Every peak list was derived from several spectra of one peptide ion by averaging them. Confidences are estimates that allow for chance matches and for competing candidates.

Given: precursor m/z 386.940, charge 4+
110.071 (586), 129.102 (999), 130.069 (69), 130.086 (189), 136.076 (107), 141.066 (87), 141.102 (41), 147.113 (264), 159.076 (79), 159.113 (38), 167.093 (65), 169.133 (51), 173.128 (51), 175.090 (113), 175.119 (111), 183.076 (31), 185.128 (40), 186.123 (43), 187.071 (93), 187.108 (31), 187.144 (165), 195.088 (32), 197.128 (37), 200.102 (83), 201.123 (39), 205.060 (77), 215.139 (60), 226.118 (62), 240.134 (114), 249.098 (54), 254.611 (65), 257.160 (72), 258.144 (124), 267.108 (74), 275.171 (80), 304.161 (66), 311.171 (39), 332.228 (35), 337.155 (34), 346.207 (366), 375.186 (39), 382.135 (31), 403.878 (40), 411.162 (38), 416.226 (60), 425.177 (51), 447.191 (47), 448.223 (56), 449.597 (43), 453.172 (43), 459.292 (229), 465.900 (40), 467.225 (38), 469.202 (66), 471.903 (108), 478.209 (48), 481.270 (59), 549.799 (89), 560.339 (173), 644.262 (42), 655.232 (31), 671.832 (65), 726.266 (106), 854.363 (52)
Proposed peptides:
1. MADEHGTDKTIAQK (prob. 0.99)
PTMs: none | Elemental formula: C63H105N19O24S | Theoretical neutral mass: 1543.7301 Da | From protein: Glycerol-3-phosphate acyltransferase (plsB, P0A7A7) | Location: 176-189
Assigned peaks: 110.07 imm(H) | 129.10 y1-H2O | 130.09 y1-NH3 | 147.11 y1 | 175.09 a2 | 257.16 y2-H2O | 258.14 y2-NH3 | 275.17 y2 | 346.21 y3 | 382.14 internal DEH | 411.16 internal HGTD | 425.18 internal EHGT | 448.22 y12+++ | 453.17 internal ADEH | 459.29 y4 | 471.90 y13+++ | 481.27 y9++ | 549.80 y10++ | 560.34 y5 | 671.83 y12++

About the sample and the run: The sample was obtained from Escherichia coli. Tandem mass spectra were obtained by HCD.